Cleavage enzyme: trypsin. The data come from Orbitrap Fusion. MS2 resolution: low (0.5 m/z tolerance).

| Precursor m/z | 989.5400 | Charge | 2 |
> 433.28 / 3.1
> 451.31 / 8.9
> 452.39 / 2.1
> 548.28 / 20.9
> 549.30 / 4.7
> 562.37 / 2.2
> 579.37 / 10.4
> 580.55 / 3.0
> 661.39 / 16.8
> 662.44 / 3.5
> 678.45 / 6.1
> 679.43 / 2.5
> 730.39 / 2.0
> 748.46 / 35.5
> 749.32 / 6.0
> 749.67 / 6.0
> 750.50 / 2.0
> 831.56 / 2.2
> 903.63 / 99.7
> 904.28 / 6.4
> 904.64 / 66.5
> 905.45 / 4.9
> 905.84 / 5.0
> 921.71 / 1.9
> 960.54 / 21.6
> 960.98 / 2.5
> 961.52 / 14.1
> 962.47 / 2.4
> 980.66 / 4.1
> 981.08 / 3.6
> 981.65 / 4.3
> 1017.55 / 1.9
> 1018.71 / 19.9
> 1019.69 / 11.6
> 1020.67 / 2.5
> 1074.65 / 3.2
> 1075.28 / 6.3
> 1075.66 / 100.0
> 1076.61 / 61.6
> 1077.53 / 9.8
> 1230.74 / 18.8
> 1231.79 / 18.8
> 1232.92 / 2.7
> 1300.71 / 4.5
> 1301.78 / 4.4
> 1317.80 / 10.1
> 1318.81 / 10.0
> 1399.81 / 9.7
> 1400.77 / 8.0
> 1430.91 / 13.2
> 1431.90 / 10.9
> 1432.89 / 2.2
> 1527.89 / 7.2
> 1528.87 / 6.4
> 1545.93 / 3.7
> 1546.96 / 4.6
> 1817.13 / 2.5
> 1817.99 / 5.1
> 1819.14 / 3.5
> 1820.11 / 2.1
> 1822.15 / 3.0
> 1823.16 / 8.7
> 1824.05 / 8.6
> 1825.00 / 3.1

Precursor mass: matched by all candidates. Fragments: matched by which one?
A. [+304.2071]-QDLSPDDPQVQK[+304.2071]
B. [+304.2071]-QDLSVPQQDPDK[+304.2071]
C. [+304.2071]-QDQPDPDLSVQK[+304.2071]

The answer is [+304.2071]-QDLSPDDPQVQK[+304.2071], option A. Number of matched b and y ions: 18 for A, 10 for B and 10 for C.

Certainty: 0.99
Marked peaks: 451.31 -> y1 | 452.39 -> y1 isotope | 548.28 -> b2 | 549.30 -> b2 isotope | 562.37 -> y2-NH3 | 579.37 -> y2 | 580.55 -> y2 isotope | 661.39 -> b3 | 662.44 -> b3 isotope | 678.45 -> y3 | 679.43 -> y3 isotope | 730.39 -> b4-H2O | 748.46 -> b4 | 749.32 -> b4 isotope | 903.63 -> y5 | 960.54 -> b6 | 980.66 -> prec-H2O^2 | 1018.71 -> y6 | 1019.69 -> y6 isotope | 1075.66 -> b7 | 1076.61 -> b7 isotope | 1230.74 -> y8 | 1317.80 -> y9 | 1318.81 -> y9 isotope | 1399.81 -> b10 | 1400.77 -> b10 isotope | 1430.91 -> y10 | 1431.90 -> y10 isotope | 1545.93 -> y11